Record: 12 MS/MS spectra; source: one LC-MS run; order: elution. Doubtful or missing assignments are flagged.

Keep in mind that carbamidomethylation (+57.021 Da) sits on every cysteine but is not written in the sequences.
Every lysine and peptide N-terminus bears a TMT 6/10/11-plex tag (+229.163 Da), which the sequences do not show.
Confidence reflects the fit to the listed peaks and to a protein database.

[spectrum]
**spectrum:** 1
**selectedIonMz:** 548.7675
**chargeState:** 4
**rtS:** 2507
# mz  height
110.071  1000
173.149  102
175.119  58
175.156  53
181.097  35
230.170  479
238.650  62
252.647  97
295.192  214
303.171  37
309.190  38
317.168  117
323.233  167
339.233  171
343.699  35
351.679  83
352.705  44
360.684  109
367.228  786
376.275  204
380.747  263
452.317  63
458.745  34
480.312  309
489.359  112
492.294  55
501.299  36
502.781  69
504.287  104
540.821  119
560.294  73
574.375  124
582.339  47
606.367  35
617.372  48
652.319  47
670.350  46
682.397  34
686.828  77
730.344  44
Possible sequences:
1) HLHSSS(ph)DDEDDRLK | 0.60
2) HLHS(ph)SSDDEDDRLK | 0.20
3) HLHSS(ph)SDDEDDRLK | 0.20
What each peak is (top candidate):
110.071	H immonium
230.170	whole tag
309.190	b3 2+
323.233	y3 2+
339.233	a1
343.699	b4-H2O 2+
352.705	b4 2+
367.228	b1
376.275	y1
380.747	y4 2+
452.317	a2
480.312	b2
489.359	y2
502.781	y6 2+
560.294	y7 2+
617.372	b3
652.319	y9-H3PO4 2+

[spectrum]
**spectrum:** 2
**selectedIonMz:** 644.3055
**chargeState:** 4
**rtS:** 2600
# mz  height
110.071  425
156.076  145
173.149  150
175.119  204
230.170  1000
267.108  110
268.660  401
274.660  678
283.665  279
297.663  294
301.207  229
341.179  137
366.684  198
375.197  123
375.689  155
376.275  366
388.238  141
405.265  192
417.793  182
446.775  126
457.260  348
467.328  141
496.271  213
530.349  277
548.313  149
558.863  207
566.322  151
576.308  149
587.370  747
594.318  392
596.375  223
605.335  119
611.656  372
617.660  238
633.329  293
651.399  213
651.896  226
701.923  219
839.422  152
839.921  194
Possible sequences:
1) ASS(ph)HSS(ph)QTQGGGS(ph)VTKK | 0.70
2) ASS(ph)HS(ph)SQTQGGGS(ph)VTKK | 0.10
3) ASS(ph)HSSQT(ph)QGGGS(ph)VTKK | 0.05
What each peak is (top candidate):
110.071	H immonium
230.170	whole tag
297.663	b4-H3PO4 2+
301.207	b1
341.179	b5-H3PO4 2+
376.275	y1
388.238	b2
417.793	y3 2+
457.260	b3-H3PO4
467.328	y4 2+
530.349	y6-H3PO4 2+
558.863	y7-H3PO4 2+
587.370	y8-H3PO4 2+
594.318	b4-H3PO4
651.399	y9-H3PO4 2+
651.896	y9-H3PO4 2+ M+1
701.923	y10-H3PO4 2+

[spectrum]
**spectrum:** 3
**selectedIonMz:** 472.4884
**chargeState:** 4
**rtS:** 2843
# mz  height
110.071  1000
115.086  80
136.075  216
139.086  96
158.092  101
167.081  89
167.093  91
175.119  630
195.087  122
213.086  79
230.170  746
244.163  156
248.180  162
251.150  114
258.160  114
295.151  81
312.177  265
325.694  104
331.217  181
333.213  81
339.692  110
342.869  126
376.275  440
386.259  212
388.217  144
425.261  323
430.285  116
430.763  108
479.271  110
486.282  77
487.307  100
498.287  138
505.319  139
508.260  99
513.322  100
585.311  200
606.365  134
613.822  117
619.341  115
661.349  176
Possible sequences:
1) REYPLS(ph)PDGHLHR via the M+1 peak | 0.99
What each peak is:
110.071	H immonium
136.075	Y immonium
158.092	y1-NH3
167.093	internal-GH-CO
175.119	y1
195.087	internal-GH
213.086	internal-PD
230.170	whole tag
251.150	internal-HL
258.160	b2 2+
295.151	y2-NH3
312.177	y2
339.692	b3 2+
388.217	b4 2+
425.261	y3
479.271	b6-H3PO4 2+
498.287	b2-NH3
585.311	b8-H3PO4 2+
613.822	b9-H3PO4 2+
619.341	y5
661.349	b3-NH3

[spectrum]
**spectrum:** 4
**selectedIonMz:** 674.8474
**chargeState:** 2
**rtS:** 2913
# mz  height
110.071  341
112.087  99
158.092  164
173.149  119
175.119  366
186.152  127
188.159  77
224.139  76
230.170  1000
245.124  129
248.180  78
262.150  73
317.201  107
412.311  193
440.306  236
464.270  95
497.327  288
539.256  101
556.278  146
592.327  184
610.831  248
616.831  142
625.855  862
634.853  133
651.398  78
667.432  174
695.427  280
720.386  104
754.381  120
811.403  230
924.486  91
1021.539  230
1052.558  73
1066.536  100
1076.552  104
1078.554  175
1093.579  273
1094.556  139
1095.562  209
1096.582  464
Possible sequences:
1) PLGPTPS(ph)QSR | 0.95
What each peak is:
112.087	R-NH3 immonium
158.092	y1-NH3
175.119	y1
230.170	whole tag
245.124	y2-NH3
262.150	y2
412.311	a2
440.306	b2
497.327	b3
556.278	y5-H3PO4
625.855	precursor-H3PO4 2+
667.432	a5
695.427	b5
754.381	y7-H3PO4
811.403	y8-H3PO4
924.486	y9-H3PO4

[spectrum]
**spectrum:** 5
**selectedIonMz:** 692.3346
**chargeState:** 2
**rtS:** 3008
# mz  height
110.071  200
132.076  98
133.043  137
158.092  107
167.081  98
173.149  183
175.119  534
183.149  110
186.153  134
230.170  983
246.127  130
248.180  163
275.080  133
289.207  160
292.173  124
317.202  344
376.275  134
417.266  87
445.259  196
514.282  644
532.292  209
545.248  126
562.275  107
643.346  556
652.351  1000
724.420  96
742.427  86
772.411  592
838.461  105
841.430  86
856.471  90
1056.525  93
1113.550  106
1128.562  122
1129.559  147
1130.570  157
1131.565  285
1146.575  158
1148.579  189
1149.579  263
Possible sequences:
1) SQS(ph)PINCIR | 0.99
What each peak is:
133.043	C(cam) immonium
158.092	y1-NH3
175.119	y1
230.170	whole tag
275.080	internal-NC
289.207	a1
317.202	b1
417.266	a2
445.259	b2
514.282	b3-H3PO4
545.248	y4-NH3
562.275	y4
643.346	precursor-H3PO4 2+
724.420	b5-H3PO4
772.411	y6
838.461	b6-H3PO4
841.430	y7-H3PO4

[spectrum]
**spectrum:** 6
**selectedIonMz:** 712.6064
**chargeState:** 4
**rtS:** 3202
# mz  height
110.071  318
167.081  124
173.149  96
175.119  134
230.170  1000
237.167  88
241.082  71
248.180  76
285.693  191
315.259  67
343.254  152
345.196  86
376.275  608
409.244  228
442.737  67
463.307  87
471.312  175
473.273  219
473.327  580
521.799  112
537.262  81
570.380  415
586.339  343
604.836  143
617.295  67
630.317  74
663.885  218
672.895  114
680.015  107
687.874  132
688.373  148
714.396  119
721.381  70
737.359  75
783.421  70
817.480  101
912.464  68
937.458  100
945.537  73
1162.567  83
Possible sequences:
1) DKDQPPS(ph)PSPPPQSEALSSTSR via the M+1 peak | 0.90
2) DKDQPPSPS(ph)PPPQSEALSSTSR via the M+1 peak | 0.10
What each peak is (top candidate):
175.119	y1
230.170	whole tag
345.196	b1
409.244	b3 2+
473.273	b4 2+
521.799	b5 2+
537.262	y5
604.836	b7-H3PO4 2+
630.317	y12 2+
721.381	y7
737.359	b9-NH3 2+
817.480	b3
937.458	y9
945.537	b4
1162.567	y11

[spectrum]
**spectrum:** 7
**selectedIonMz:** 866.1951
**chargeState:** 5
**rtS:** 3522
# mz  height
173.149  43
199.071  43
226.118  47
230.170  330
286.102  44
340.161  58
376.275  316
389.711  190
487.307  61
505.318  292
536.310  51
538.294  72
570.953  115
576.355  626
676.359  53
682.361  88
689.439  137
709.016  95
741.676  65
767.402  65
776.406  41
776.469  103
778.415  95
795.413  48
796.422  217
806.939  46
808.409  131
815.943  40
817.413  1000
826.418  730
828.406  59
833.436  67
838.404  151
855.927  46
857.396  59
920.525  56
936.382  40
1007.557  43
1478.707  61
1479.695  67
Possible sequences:
1) HERGS(ph)PS(ph)HSKSPAYTPQNLDS(ph)ESESGSSIAEK | 0.15
2) HERGS(ph)PSHS(ph)KSPAYTPQNLDS(ph)ESESGSSIAEK | 0.15
3) HERGSPS(ph)HSKS(ph)PAYTPQNLDS(ph)ESESGSSIAEK | 0.10
4) HERGSPSHS(ph)KS(ph)PAYTPQNLDS(ph)ESESGSSIAEK | 0.10
5) something else | 0.50
What each peak is (top candidate):
230.170	whole tag
340.161	internal-PQN
376.275	y1
389.711	b5-H3PO4 2+
487.307	y2-H2O
505.318	y2
576.355	y3
689.439	y4
776.469	y5
778.415	b5-H3PO4
855.927	b11-H3PO4 2+
920.525	y7
1007.557	y8

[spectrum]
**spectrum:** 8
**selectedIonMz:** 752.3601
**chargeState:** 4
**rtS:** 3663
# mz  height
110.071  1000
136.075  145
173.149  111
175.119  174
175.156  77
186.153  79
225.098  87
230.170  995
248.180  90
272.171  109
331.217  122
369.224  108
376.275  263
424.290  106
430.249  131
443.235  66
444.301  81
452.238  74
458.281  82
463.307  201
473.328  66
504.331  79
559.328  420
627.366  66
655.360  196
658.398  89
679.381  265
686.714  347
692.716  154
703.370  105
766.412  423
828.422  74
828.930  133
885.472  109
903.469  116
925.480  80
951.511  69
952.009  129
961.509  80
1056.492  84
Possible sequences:
1) TLDVS(ph)T(ph)DEEDKIHHSSESK via the M+2 peak | 0.99
What each peak is:
110.071	H immonium
225.098	internal-HS
230.170	whole tag
331.217	b1
376.275	y1
443.235	y6-H2O 2+
444.301	b2
452.238	y6 2+
463.307	y2
559.328	b3
658.398	b4
679.381	y4
766.412	y5
903.469	y6

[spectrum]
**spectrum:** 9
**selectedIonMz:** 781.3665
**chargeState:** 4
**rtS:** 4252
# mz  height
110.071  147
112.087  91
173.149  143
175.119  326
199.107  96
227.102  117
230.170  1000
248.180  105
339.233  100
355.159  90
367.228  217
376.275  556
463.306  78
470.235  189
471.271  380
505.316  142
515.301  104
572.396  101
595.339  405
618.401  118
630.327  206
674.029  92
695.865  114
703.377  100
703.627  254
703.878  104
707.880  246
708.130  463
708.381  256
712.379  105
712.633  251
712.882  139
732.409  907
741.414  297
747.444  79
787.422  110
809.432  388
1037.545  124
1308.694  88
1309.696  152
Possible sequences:
1) HLDVDLDRQS(ph)LSS(ph)IDKNPS(ph)ER | 0.45
2) HLDVDLDRQS(ph)LS(ph)SIDKNPS(ph)ER | 0.40
3) something else | 0.15
What each peak is (top candidate):
110.071	H immonium
112.087	R-NH3 immonium
175.119	y1
230.170	whole tag
339.233	a1
367.228	b1
470.235	y4-H3PO4
471.271	y6-H3PO4 2+
595.339	b3
695.865	b10-H3PO4 2+
809.432	b5
1037.545	b7

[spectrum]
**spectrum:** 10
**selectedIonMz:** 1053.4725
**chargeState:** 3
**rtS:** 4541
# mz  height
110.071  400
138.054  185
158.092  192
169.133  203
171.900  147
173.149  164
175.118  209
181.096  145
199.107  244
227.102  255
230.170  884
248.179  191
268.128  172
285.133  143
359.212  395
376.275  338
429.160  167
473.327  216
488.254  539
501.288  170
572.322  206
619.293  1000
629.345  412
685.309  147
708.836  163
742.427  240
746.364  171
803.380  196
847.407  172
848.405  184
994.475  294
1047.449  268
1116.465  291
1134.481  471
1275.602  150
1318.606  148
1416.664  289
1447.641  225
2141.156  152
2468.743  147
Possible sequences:
1) EEMPSEDSLAEPVPTSHFTACGS(ph)LTR via the M+1 peak | 0.65
2) EEMPSEDSLAEPVPTSHFTACGSLT(ph)R via the M+1 peak | 0.30
What each peak is (top candidate):
110.071	H immonium
158.092	y1-NH3
175.118	y1
181.096	internal-PT-H2O
199.107	internal-PT
227.102	internal-EP
230.170	whole tag
285.133	internal-HF
359.212	b1
429.160	internal-PSED
488.254	b2
619.293	b3
708.836	y13-H3PO4 2+
746.364	y7-H3PO4
803.380	b5
847.407	y8-H3PO4
848.405	y8-H3PO4 M+1
994.475	y9-H3PO4
1047.449	b7
1116.465	b8-H2O
1134.481	b8
1318.606	b10
1416.664	y13-H3PO4
1447.641	b11

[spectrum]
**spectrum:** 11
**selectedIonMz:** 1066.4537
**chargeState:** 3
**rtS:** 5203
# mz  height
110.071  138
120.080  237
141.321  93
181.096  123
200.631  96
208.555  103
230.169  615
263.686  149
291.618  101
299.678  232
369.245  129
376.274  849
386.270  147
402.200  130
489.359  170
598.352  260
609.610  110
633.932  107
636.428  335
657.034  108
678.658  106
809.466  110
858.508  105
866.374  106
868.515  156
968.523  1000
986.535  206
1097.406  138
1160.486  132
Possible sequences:
1) RPDYAPM(ox)ES(ph)S(ph)DEEDEEFQFIK via the M+1 peak | 0.50
2) RPDY(ph)APM(ox)ESS(ph)DEEDEEFQFIK via the M+1 peak | 0.20
3) RPDY(ph)APM(ox)ES(ph)SDEEDEEFQFIK via the M+1 peak | 0.15
4) something else | 0.15
What each peak is (top candidate):
120.080	F immonium
230.169	whole tag
299.678	b3 2+
376.274	y1
386.270	b1
489.359	y2
598.352	b3
636.428	y3

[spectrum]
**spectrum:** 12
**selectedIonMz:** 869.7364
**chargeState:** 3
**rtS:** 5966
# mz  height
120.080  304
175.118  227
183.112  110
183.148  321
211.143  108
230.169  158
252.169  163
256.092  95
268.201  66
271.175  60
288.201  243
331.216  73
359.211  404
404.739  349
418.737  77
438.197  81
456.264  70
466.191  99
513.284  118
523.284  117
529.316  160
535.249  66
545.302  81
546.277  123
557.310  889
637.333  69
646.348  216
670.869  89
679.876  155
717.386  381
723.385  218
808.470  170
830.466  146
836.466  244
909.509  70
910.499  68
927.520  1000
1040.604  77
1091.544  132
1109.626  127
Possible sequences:
1) EPTPS(ph)IAS(ph)DIS(ph)LPIATQELR | 0.95
What each peak is:
175.118	y1
183.148	internal-LP-CO
211.143	internal-LP
230.169	whole tag
271.175	y2-NH3
288.201	y2
331.216	a1
359.211	b1
456.264	b2
529.316	a3
545.302	y4
557.310	b3
646.348	y5
717.386	y6
723.385	b5-H3PO4
830.466	y7
836.466	b6-H3PO4
909.509	y8-H2O
910.499	y8-NH3
927.520	y8
1040.604	y9
1109.626	y10-H3PO4

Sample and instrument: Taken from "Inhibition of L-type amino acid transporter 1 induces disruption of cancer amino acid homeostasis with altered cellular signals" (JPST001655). This sample is of Homo sapiens origin. Digestion: trypsin. The data come from Q Exactive.